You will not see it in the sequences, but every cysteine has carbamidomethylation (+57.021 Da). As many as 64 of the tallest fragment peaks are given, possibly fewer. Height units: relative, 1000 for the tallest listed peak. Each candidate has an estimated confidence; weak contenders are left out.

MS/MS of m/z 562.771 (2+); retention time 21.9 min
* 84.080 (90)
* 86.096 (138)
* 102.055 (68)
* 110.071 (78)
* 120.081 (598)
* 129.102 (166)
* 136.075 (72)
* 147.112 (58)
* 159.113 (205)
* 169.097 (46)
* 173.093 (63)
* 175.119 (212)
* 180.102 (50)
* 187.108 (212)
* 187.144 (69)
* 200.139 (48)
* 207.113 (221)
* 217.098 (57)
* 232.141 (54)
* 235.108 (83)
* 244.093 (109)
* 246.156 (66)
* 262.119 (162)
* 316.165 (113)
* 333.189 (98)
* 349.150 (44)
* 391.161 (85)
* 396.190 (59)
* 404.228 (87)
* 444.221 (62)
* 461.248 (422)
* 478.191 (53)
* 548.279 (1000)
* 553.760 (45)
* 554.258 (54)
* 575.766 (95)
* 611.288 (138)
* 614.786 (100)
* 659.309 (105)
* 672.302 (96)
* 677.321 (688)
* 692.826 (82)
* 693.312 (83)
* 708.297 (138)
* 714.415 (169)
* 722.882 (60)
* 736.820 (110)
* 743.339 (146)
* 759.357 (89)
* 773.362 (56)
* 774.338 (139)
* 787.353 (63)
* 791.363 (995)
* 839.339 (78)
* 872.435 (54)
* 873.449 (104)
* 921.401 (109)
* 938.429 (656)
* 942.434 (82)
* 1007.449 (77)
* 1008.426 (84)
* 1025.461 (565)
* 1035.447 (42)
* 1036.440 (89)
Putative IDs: {"VSFNESGASAR": 0.99}
Mods: none | Molecular formula: C46H73N15O18 | Explained intensity: 74% | Bonds covered: 10 of 10 | Source protein: Bacterial alpha-2-macroglobulin MG10 domain-containing protein (TGME49_215910, A0A125YHY7) | Protein positions: 1706-1716 | Taxon: Toxoplasma gondii | Observed mass: 1123.527 Da | Stretches of unproven order: none
Peaks accounted for: 548.279: y6 | 791.363: y8 | 677.321: y7 | 938.429: y9 | 120.081: Imm-F | 1025.461: y10 | 461.248: y5 | 207.113: int(SF-CO) | 187.108: b2 | 175.119: y1 | 159.113: a2 | 262.119: int(FN) | 774.338: b8-H2O | 316.165: b3-H2O | 244.093: int(NE) | 921.401: y9-NH3 | 659.309: y7-H2O | 333.189: y3 | 404.228: y4 | 391.161: int(FNE) | 1008.426: y10-NH3 | 235.108: int(SF) | 1007.449: y10-H2O | 102.055: Imm-E | 246.156: y2 | 444.221: y5-NH3 | 396.190: y8²⁺ | 217.098: int(SF-H2O) | 773.362: y8-H2O | 554.258: precursor-NH3²⁺ | 478.191: int(SFNE) | 169.097: b2-H2O | 553.760: precursor-H2O²⁺ | 349.150: int(SFN)

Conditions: The sample is from Toxoplasma gondii ME49. Experimental condition: strain: ME49; extract: in-gel tryptic digest. Proteins were proteolysed with trypsin. Which instrument? Orbitrap Eclipse.